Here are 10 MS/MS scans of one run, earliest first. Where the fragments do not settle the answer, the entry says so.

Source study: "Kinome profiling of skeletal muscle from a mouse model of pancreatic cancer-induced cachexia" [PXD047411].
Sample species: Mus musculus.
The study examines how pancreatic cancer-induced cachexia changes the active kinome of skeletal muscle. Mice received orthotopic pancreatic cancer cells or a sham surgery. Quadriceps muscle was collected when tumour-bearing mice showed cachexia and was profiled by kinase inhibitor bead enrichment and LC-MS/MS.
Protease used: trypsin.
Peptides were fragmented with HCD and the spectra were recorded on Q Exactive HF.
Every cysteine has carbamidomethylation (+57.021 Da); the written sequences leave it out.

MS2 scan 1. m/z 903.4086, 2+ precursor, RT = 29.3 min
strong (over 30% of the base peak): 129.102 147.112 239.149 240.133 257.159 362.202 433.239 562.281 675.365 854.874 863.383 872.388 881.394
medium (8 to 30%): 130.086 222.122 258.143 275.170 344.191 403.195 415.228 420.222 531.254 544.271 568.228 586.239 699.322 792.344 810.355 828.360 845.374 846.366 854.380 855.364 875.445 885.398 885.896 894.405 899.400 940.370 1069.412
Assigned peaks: y1 +K at 147.112 | y2 +Q at 275.170 | y3 +S at 362.202 | y4 +A at 433.239 | y5 +E at 562.281 | y6 +L at 675.365 | y8 +AE at 875.445 | b2 +QK at 257.159 | b3 +Y at 420.222 | y1-H2O at 129.102 | y1-NH3 at 130.086 | y2-NH3 at 258.143 | y3-H2O at 344.191 | y4-H2O at 415.228 | y5-H2O at 544.271 | b2-H2O at 239.149 | b2-NH3 at 240.133 | b3-NH3 at 403.195 | b4-H2O at 531.254 | parent-H2O++ at 894.405
Assignment: QKYEETQAELEASQK plus an aluminium ion in place of three protons (+23.958 Da), site not determined
ID confidence: very likely, 90%

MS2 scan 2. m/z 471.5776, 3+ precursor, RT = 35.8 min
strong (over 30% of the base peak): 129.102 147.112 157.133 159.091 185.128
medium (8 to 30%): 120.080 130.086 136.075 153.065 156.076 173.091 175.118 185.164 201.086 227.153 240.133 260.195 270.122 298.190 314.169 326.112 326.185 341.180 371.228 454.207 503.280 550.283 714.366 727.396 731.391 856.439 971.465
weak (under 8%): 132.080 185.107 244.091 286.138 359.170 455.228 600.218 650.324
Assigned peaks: y1 +K at 147.112 | y2 +L at 260.195 | y4 +DQ at 503.280 | y6 +E(-h2o)I at 727.396 | y7 +E at 856.439 | y8 +D at 971.465 | y9++ +K at 550.283 | y11++ +AE at 650.324 | b2 +IA at 185.128 | b3 +E at 314.169 | y1-H2O at 129.102 | y1-NH3 at 130.086 | y3-NH3 at 371.228 | a2 at 157.133
Assignment: IAEKDEE(-h2o)IDQLK
ID confidence: toss-up, 40%
Lower-ranked matches: IAEKD(-h2o)EEIDQLK [long shot, 25%]; IAEKDE(-h2o)EIDQLK [long shot, 20%]
Too few site-determining ions to place the modification firmly.

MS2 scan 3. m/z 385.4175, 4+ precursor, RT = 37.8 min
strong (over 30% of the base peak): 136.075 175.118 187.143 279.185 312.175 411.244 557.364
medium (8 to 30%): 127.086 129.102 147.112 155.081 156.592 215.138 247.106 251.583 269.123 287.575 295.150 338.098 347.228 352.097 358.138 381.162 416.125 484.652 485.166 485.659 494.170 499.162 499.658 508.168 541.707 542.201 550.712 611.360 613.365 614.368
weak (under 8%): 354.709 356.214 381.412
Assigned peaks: y1 +R at 175.118 | y2 +H at 312.175 | y2++ at 156.592 | y3 +V at 411.244 | y5 +SI at 611.360 | y6++ +P at 354.709 | y2-NH3 at 295.150 | parent-NH3++++ at 381.162 | imm(Y) at 136.075 | parent-NH3++++ isotope at 381.412
Assignment: QEYDEAGPSIVHR and a calcium ion in place of two protons (+37.947 Da), position not fixed by the fragments
ID confidence: toss-up, 40%

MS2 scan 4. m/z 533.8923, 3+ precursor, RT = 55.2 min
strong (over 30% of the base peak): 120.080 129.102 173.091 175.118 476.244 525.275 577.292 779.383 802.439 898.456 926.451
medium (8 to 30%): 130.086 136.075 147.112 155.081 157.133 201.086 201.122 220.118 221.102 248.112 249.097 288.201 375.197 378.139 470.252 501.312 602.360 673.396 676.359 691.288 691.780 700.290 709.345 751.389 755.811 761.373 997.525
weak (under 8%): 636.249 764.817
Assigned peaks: y1 +K at 147.112 | y12++ at 700.290 | y13++ +E at 764.817 | b2 +AE at 201.086 | y1-H2O at 129.102 | y1-NH3 at 130.086 | y2-NH3 at 201.122 | y12-H2O++ at 691.288 | y12-NH3++ at 691.780 | y13-H2O++ at 755.811 | a2 at 173.091
Assignment: AEDEEEINAELTAK + a calcium ion in place of two protons (+37.947 Da) (site open)
ID confidence: toss-up, 40%

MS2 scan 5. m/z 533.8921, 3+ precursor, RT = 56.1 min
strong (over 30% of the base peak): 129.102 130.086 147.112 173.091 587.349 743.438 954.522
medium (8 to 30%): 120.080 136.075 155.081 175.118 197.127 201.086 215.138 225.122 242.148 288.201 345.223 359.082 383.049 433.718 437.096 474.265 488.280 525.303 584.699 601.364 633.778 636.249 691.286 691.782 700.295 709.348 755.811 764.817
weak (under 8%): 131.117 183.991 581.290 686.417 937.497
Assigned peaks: y1 +K at 147.112 | y12++ at 700.295 | y13++ +E at 764.817 | b2 +AE at 201.086 | y1-H2O at 129.102 | y1-NH3 at 130.086 | y11-H2O++ at 633.778 | y12-H2O++ at 691.286 | y12-NH3++ at 691.782 | y13-H2O++ at 755.811 | a2 at 173.091
Assignment: AEDEEEINAELTAK and a calcium ion in place of two protons (+37.947 Da), position not fixed by the fragments
ID confidence: toss-up, 40%

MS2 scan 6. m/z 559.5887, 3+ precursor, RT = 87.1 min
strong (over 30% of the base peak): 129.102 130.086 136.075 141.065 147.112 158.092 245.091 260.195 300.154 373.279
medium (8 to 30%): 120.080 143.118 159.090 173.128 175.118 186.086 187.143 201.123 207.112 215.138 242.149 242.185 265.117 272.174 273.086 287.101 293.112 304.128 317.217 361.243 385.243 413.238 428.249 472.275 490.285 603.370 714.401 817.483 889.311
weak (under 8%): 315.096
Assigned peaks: y1 +K at 147.112 | y2 +L at 260.195 | y3 +T at 361.243 | y4 +E at 490.285 | y5 +L at 603.370 | b2 +NA at 186.086 | y1-H2O at 129.102 | y1-NH3 at 130.086 | y2-H2O at 242.185 | y4-H2O at 472.275 | y6-NH3 at 714.401 | a2 at 158.092 | int. SL-CO at 173.128 | int. TL-CO at 187.143 | int. SL at 201.123 | int. TL at 215.138 | int. QL at 242.149 | imm(Y) at 136.075
Assignment: NAYEESLDQLETLK with an aluminium ion in place of three protons (+23.958 Da) (unlocalised)
ID confidence: toss-up, 40%

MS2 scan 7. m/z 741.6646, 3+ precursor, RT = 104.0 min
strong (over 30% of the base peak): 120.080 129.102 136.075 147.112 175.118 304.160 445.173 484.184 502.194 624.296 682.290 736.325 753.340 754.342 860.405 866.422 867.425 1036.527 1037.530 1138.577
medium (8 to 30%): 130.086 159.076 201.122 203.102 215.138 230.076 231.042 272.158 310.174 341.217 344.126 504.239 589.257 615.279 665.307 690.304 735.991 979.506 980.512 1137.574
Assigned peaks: y1 +R at 175.118 | y2 +E at 304.160 | y4 +AE at 504.239 | y6 +AD at 690.304 | y8 +GL at 860.405 | y18+++ at 665.307 | b2 +ND at 230.076 | parent-NH3+++ at 735.991 | parent-NH3+++ isotope at 736.325
Assignment: NDLQLQVQAEADGLADAEER plus a calcium ion in place of two protons (+37.947 Da), site not determined
ID confidence: toss-up, 40%

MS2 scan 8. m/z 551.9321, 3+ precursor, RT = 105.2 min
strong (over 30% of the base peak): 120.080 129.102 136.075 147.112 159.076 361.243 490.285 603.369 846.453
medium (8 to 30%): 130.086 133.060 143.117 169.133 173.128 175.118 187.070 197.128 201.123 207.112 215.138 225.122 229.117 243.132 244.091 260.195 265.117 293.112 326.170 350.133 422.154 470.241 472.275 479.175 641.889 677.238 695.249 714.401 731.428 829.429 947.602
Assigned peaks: y1 +K at 147.112 | y2 +L at 260.195 | y3 +T at 361.243 | y4 +E at 490.285 | y5 +L at 603.369 | y6 +Q at 731.428 | y7 +D at 846.453 | b2 +N(deam)A at 187.070 | b3 +Y at 350.133 | b4 +E at 479.175 | b6 +ES at 695.249 | y1-H2O at 129.102 | y1-NH3 at 130.086 | y4-H2O at 472.275 | y6-NH3 at 714.401 | y7-NH3 at 829.429 | b6-H2O at 677.238 | a2 at 159.076 | int. SL-CO at 173.128 | int. TL-H2O at 197.128 | int. SL at 201.123 | int. TL at 215.138 | int. LE-H2O at 225.122 | int. LD at 229.117 | int. LE at 243.132 | int. DQ at 244.091 | int. YE-CO at 265.117 | int. YE at 293.112 | int. YEE at 422.154 | imm(Y) at 136.075
Assignment: N(deam)AYEESLDQLETLK
ID confidence: near certain, 98%
Monoisotopic mass: 1652.7781 Da; Error: -2.2 ppm; Matched intensity: 82%

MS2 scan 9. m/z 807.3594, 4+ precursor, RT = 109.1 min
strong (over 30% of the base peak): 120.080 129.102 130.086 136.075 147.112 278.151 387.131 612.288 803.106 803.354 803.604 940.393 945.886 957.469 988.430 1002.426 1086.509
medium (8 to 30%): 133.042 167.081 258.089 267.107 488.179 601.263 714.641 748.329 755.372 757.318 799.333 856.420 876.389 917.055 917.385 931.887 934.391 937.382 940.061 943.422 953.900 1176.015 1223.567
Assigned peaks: y1 +K at 147.112 | y2 +M at 278.151 | y6 at 755.372 | y7 +T at 856.420 | y8 +T at 957.469 | y9 +E at 1086.509 | y10 +H at 1223.567 | y10++ at 612.288 | y17++ at 953.900 | y21++ at 1176.015 | b2 +CP at 258.089 | b3 +E at 387.131 | b4 +T at 488.179 | b5 +L at 601.263 | b6 +F at 748.329 | b7 +Q at 876.389 | y1-H2O at 129.102 | y1-NH3 at 130.086 | a1 at 133.042 | parent-NH3++++ at 803.106 | int. HE at 267.107 | imm(F) at 120.080 | imm(Y) at 136.075 | parent-NH3++++ isotope at 803.354 | parent-NH3++++ 2nd isotope at 803.604
Assignment: CPETLFQPSFIGMESAGIHETTYNSIMK and a potassium ion in place of a proton (+37.956 Da), position not fixed by the fragments
ID confidence: very likely, 90%

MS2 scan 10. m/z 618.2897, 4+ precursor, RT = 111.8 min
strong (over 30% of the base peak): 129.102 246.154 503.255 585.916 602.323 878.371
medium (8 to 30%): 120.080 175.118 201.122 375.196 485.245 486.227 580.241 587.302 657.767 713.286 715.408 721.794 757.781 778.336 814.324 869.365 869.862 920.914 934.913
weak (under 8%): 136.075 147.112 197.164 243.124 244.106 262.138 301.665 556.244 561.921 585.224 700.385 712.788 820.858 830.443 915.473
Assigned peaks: y1 +R at 175.118 | y2 +A at 246.154 | y3 +E at 375.196 | y4 +Q at 503.255 | y5 +V at 602.323 | y5++ at 301.665 | y6 +I at 715.408 | y11++ at 657.767 | y12++ +Q at 721.794 | y13++ +I at 778.336 | b5 at 587.302 | b6 +I at 700.385 | b8 +SQ at 915.473 | b14++ at 820.858 | b15++ +D at 878.371 | b16++ +I at 934.913 | y4-H2O at 485.245 | y4-NH3 at 486.227 | y4-H2O++ at 243.124 | y12-H2O++ at 712.788 | y12-NH3++ at 713.286 | b15-H2O++ at 869.365 | b15-NH3++ at 869.862 | int. IS at 201.122
Assignment: KLETDISQIQGEMEDIVQEAR with a calcium ion in place of two protons (+37.947 Da) (unlocalised)
ID confidence: very likely, 90%